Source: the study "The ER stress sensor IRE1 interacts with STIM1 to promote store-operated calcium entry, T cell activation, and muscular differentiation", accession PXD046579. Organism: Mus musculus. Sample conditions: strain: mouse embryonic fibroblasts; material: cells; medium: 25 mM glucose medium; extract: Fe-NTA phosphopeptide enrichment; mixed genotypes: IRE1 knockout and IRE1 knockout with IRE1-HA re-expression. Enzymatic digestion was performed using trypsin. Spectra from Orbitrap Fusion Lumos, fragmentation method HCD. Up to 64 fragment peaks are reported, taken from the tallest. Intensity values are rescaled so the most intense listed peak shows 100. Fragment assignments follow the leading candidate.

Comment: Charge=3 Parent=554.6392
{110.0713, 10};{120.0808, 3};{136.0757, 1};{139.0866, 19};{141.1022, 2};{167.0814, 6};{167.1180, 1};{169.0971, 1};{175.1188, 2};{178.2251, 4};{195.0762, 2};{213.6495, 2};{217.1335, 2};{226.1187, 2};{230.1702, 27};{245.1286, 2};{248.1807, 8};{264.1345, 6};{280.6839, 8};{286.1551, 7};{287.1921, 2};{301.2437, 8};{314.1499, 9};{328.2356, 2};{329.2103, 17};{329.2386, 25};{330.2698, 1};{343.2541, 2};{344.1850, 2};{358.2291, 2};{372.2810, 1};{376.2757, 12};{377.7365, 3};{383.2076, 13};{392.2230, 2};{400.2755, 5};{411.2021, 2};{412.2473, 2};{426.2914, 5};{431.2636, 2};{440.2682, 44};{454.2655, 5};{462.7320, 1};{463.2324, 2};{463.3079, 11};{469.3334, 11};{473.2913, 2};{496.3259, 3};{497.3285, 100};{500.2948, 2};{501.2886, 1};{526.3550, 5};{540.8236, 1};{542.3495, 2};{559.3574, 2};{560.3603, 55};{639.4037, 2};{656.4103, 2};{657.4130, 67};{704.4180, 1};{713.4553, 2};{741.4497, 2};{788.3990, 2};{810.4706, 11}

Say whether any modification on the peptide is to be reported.
Modified: yes (a TMT 6/10/11-plex tag on the N-terminus, phosphorylation on S6 and a TMT 6/10/11-plex tag on K11).

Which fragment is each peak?
imm(F) at 120.0808, internal PA-CO at 141.1022, internal PA at 169.0971, internal PF-CO at 217.1335, tag ion at 230.1702, internal PF at 245.1286, y3 2+ at 280.6839, a1 at 301.2437, y4 2+ at 329.2103, b1 at 329.2386, y1 at 376.2757, y5 2+ at 377.7365, y6-H3PO4 2+ at 412.2473, b2 at 426.2914, y2 at 463.3079, a3 at 469.3334, b3 at 497.3285, y3-H2O at 542.3495, y3 at 560.3603, y4-H2O at 639.4037, y4 at 657.4130, a5 at 713.4553, b5 at 741.4497, b6-H3PO4 at 810.4706

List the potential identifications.
[TMT6plex]-VPAPFS[Phospho]PPPSK[TMT6plex], high, 99%

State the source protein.
NHS-like protein 3 (Nhsl3, A2A7S8), residues 605 to 615.